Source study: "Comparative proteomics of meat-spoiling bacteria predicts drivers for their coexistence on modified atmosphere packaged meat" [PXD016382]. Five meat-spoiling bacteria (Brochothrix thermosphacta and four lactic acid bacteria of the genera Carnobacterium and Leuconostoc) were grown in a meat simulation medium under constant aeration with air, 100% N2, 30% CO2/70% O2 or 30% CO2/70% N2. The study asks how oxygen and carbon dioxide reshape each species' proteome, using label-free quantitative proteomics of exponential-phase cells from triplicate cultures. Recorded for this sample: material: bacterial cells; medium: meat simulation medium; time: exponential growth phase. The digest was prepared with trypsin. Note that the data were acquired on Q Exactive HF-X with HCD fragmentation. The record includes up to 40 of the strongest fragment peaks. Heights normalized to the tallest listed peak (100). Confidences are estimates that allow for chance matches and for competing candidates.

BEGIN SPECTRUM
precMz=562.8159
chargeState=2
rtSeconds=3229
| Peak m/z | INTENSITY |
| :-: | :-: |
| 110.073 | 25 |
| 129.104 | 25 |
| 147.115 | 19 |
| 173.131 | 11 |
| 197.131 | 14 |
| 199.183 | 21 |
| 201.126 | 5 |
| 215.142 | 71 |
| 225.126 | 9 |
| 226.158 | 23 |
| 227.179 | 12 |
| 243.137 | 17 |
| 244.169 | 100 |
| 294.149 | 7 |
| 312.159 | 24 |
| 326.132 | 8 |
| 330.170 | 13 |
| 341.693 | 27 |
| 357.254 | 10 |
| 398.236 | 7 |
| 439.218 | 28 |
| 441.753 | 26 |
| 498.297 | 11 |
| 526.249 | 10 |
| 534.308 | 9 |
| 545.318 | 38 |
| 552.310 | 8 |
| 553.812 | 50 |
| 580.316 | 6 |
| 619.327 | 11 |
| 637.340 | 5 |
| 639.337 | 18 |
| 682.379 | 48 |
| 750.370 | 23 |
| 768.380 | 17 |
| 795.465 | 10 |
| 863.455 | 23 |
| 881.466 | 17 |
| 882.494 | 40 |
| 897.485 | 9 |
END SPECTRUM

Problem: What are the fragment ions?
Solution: 147.115 [y(1) +K], 244.169 [y(2) +P], 357.254 [y(3) +L], 545.318 [y(5) +GM], 682.379 [y(6) +H], 341.693 [y(6)++], 795.465 [y(7) +I], 398.236 [y(7)++], 882.494 [y(8) +S], 441.753 [y(8)++], 498.297 [y(9)++ +L], 243.137 [b(2) +EL], 330.170 [b(3) +S], 580.316 [b(5) +IH], 637.340 [b(6) +G], 768.380 [b(7) +M], 881.466 [b(8) +L], 129.104 [y(1)-H2O], 226.158 [y(2)-H2O], 225.126 [b(2)-H2O], 312.159 [b(3)-H2O], 619.327 [b(6)-H2O], 750.370 [b(7)-H2O], 863.455 [b(8)-H2O], 215.142 [a(2)], 553.812 [precursor-H2O++], 173.131 [internal LS-CO], 201.126 [internal LS], 326.132 [internal HGM], 439.218 [internal IHGM], 110.073 [immonium H]

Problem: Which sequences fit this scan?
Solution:
#1 ELSIHGMLPK (99%)

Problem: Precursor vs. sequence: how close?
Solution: That is an error of +10.0 ppm, since the calculated m/z is 562.8103.

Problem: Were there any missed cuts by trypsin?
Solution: Zero missed sites.

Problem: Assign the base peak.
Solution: Assignment for m/z 244.169: y(2), i.e. the last 2 residues (PK), charge 1+.

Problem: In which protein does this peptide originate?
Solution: Large ribosomal subunit protein uL13 (rplM, A0AB35G044, Leuconostoc gelidum), residues 103 to 112; number of other genes with the same peptide: 1.